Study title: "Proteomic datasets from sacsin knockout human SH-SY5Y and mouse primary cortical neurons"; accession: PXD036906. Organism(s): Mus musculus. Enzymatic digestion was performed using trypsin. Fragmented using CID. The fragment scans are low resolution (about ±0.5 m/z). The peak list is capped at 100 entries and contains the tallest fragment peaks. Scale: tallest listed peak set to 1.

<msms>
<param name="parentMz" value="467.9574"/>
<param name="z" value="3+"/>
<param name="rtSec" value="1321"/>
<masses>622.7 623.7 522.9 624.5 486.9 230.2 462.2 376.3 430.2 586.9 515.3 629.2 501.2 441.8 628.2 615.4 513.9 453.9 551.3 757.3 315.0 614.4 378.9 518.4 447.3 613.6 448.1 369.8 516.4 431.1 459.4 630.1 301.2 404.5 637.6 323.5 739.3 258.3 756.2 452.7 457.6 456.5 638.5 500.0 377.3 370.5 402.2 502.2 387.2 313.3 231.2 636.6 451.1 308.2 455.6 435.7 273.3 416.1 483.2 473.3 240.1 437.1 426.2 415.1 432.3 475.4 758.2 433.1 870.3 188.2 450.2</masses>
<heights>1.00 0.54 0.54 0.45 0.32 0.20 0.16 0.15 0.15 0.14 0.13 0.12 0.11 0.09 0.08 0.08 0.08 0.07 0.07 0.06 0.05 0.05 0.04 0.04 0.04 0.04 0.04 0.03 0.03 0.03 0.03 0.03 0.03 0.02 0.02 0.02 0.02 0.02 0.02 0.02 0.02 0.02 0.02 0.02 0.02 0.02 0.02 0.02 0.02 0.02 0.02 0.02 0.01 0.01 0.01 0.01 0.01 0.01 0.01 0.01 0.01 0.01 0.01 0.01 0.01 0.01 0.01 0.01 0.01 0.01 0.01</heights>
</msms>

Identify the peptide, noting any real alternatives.
[+229.1629]-AEAQQLRK[+229.1629]
Confidence: 0.99

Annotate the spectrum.
376.3 = y1, 486.9 = y6^2+, 551.3 = y7^2+, 301.2 = b1, 430.2 = b2, 501.2 = b3, 629.2 = b4, 757.3 = b5, 513.9 = b7^2+, 515.3 = y2-17, 628.2 = y3-17, 739.3 = b5-18, 462.2 = precursor-18^3+, 377.3 = y1 13C, 431.1 = b2 13C, 502.2 = b3 13C, 516.4 = y2-17 13C, 630.1 = b4 13C, 758.2 = b5 13C

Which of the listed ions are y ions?
y1, y6 and y7.